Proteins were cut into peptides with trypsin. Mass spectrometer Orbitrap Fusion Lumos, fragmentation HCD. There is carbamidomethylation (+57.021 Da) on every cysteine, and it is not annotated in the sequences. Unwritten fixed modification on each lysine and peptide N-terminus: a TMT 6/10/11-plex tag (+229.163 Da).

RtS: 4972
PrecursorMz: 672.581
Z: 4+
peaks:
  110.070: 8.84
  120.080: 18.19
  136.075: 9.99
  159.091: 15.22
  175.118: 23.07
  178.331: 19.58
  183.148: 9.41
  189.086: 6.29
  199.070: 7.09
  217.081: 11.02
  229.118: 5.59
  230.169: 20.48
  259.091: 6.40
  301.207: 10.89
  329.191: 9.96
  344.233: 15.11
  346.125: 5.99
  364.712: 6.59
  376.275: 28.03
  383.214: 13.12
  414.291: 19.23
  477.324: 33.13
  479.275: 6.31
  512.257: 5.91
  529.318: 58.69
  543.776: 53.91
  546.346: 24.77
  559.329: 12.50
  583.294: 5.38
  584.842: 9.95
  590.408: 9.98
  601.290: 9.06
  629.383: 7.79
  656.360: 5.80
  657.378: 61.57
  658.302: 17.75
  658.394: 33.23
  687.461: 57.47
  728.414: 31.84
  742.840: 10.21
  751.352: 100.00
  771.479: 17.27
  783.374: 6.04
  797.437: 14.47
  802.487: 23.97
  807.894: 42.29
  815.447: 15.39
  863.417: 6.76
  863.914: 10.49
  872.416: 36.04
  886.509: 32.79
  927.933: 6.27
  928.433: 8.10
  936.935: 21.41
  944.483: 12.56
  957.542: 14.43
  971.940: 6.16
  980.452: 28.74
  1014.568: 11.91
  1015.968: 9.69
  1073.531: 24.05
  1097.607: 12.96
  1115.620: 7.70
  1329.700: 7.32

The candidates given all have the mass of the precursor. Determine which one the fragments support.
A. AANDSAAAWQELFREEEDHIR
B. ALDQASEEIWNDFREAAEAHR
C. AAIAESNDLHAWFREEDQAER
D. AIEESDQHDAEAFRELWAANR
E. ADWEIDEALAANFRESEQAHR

Selected: B, ALDQASEEIWNDFREAAEAHR. The counts of b and y ions that match are 2 for A, 22 for B, 3 for C, 3 for D and 3 for E.

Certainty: confident, 99%
Marked peaks:
175.12	y1
383.21	y3
512.26	y4
583.29	y5
783.37	y7
543.78	y9++
601.29	y10++
658.30	y11++
751.35	y12++
807.89	y13++
872.42	y14++
936.94	y15++
980.45	y16++
1015.97	y17++
301.21	b1
414.29	b2
529.32	b3
657.38	b4
728.41	b5
815.45	b6
944.48	b7
1073.53	b8
742.84	y12-NH3++
863.42	y14-H2O++
927.93	y15-H2O++
971.94	y16-NH3++
797.44	b6-H2O
629.38	a4
189.09	internal SE-CO
199.07	internal SE-H2O
217.08	internal SE
229.12	internal LD
259.09	internal EE
346.13	internal SEE
110.07	imm. H
120.08	imm. F
159.09	imm. W
230.17	tag ion
863.91	y14-H2O++ iso1
928.43	y15-H2O++ iso1